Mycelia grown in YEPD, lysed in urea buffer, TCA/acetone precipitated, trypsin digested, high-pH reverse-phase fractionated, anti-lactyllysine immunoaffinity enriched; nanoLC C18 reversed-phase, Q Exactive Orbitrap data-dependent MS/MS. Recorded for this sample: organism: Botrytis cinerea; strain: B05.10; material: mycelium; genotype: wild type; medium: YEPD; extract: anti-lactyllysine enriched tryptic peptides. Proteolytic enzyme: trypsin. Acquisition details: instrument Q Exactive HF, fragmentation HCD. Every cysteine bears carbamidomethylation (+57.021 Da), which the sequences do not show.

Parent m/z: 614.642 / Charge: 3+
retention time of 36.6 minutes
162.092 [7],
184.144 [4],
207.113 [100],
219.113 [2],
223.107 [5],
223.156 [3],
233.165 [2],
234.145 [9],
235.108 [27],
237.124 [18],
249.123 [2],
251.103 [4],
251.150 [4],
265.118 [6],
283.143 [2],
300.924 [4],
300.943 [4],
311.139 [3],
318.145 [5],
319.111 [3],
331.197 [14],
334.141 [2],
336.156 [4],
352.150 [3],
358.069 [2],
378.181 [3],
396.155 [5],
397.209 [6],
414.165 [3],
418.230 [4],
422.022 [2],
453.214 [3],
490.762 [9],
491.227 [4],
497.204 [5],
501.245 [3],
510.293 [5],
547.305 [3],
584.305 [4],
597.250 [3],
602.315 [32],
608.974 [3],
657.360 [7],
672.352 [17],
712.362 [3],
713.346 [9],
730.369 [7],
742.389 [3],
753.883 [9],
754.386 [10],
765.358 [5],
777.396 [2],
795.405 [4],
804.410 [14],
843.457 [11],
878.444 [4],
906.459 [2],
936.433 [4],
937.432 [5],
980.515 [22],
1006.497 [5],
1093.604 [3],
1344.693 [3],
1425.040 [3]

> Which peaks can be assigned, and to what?
207.113 [a2], 223.107 [int YS-CO], 223.156 [int IH-CO], 234.145 [y2], 235.108 [b2], 237.124 [int TY-CO], 249.123 [int FT], 251.103 [int YS], 251.150 [int IH], 265.118 [int TY], 318.145 [b3-H2O], 331.197 [y3], 334.141 [int TYS-H2O], 336.156 [b3], 352.150 [int TYS], 396.155 [int YSY-H2O], 414.165 [int YSY], 418.230 [y4], 490.762 [y9++], 491.227 [b8-H2O++], 501.245 [int SYIH], 547.305 [y10++], 584.305 [y6-H2O], 602.315 [y6], 672.352 [y12++], 712.362 [y7-H2O], 713.346 [y7-NH3], 730.369 [y7], 753.883 [y13++], 754.386 [y13++ isotope], 795.405 [y14-H2O++], 804.410 [y14++], 843.457 [y8], 980.515 [y9], 1093.604 [y10]

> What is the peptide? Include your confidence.
SFTYSYIHIQPSSPSK - 0.99

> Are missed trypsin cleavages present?
Zero missed sites.

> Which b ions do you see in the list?
b2 and b3.